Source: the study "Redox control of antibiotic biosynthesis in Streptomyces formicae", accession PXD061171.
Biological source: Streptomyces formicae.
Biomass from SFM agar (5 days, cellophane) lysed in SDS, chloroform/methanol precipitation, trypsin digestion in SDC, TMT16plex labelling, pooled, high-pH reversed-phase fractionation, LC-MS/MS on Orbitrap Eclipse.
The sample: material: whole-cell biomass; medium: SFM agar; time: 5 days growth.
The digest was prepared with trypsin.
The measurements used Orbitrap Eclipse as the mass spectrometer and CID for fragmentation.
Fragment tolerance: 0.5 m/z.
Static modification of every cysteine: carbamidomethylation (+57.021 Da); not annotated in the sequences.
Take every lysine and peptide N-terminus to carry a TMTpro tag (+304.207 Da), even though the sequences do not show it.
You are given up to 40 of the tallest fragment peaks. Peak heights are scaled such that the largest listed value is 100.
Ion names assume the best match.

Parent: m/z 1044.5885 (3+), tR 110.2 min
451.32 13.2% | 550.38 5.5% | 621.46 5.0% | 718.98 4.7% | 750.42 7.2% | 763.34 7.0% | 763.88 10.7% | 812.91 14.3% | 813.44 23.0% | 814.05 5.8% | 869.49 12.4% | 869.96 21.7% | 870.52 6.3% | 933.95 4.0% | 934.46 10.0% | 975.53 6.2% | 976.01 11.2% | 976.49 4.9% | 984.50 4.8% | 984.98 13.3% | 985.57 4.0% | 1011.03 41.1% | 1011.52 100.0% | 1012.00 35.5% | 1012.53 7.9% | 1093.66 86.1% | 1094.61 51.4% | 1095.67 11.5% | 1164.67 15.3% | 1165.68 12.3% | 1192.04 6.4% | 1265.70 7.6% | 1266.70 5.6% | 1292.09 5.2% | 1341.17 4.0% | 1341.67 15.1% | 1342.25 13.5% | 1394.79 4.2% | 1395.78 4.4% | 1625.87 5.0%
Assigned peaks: 451.32: y1+ +K, 550.38: y2+ +V, 621.46: y3+ +A, 750.42: y4+ +E, 1093.66: y7+ +PFV, 1164.67: y8+ +A, 1265.70: y9+ +T, 1394.79: y10+ +E, 1341.67: b9+, 763.88: b11++ +IA, 813.44: b12++ +V, 869.96: b13++ +I, 934.46: b14++ +E, 984.98: b15++ +T, 1341.17: b22++, 1011.52: b16-H2O++, 976.01: b15-H2O++ or b15-NH3++, 1094.61: y7+ M+1, 1165.68: y8+ M+1, 1266.70: y9+ M+1, 1395.78: y10+ M+1
Ranked matches: {"TLFPTEFNSIAVIETAPFVEAVK": "90%"}
Matched intensity: 68%
Bond coverage: 11 of 22
Protein match: Beta sliding clamp (KY5_4063, A0A291QBJ8)
Protein positions: 249-271
Taxon: Streptomyces formicae
Stretches of unproven order: T1-S9, I10-A11, P17-V19